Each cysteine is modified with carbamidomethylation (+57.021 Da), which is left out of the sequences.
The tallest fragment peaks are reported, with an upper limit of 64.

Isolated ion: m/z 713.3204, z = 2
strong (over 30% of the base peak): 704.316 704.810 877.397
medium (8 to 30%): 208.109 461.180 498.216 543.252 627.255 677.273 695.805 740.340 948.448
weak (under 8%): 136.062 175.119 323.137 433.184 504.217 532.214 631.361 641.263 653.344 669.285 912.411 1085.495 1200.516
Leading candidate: QPDHAHIEYCR 0.99
Mods: only the fixed ones; Calculated mass: 1424.6255 Da; Backbone bonds with an ion: 8 of 10; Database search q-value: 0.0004; From protein: Phospho-2-dehydro-3-deoxyheptonate aldolase (dhs, Q57DB6); Residues: 272-282; Observed mass: 1424.626 Da; Order taken from the database: Q1-P2, Y9-C10
Fragment matches:
m/z 175.119: y(1)
m/z 208.109: b(2)-H2O
m/z 323.137: b(3)-H2O
m/z 461.180: b(4)-NH3
m/z 498.216: y(3)
m/z 532.214: b(5)-NH3
m/z 543.252: y(8)^2
m/z 627.255: y(4)
m/z 704.316: prec-H2O^2
m/z 704.810: prec-NH3^2
m/z 740.340: y(5)
m/z 877.397: y(6)
m/z 948.448: y(7)
m/z 1085.495: y(8)
m/z 1200.516: y(9)

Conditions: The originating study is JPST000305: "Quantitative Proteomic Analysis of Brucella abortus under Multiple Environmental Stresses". Biological source: Brucella abortus. Recorded for this sample: strain: 104-M; material: cells. Enzyme used for proteolysis: trypsin. Run on Q Exactive.